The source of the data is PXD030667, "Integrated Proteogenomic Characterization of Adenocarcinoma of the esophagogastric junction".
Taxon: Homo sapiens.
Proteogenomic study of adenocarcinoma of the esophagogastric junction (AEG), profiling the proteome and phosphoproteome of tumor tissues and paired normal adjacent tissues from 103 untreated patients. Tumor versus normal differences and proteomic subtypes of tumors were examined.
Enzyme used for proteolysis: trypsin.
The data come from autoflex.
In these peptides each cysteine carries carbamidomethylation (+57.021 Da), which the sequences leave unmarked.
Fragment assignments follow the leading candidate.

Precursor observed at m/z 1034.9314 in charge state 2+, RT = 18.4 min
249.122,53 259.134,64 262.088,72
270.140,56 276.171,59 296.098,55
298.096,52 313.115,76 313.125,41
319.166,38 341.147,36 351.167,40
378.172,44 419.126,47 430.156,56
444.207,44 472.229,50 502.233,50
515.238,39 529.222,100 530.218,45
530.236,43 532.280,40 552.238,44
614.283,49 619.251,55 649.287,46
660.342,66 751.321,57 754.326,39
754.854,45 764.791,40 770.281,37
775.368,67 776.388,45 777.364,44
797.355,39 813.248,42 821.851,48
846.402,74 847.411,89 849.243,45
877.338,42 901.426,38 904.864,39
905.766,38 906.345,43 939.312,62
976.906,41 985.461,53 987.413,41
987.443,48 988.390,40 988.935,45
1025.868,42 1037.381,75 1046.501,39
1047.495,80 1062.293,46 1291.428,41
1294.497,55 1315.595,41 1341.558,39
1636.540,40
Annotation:
y2 276.17
b4 430.16
y9-NH3(2+) 515.24
b5 529.22
y4 532.28
y5 660.34
y6 775.37
b8-H3PO4 797.36
y7 846.40
y9 1046.50
b12 1294.50
y11 1341.56
Peptide matches:
1. DAQDVQAS[+79.9663]QAEADQQQTR [0.99]
Calculated monoisotopic mass: 2067.8495 Da
Mass error: -0.6 ppm
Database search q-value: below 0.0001
From protein: Ribosome-binding protein 1 (RRBP1, Q9P2E9)
Location: 971-988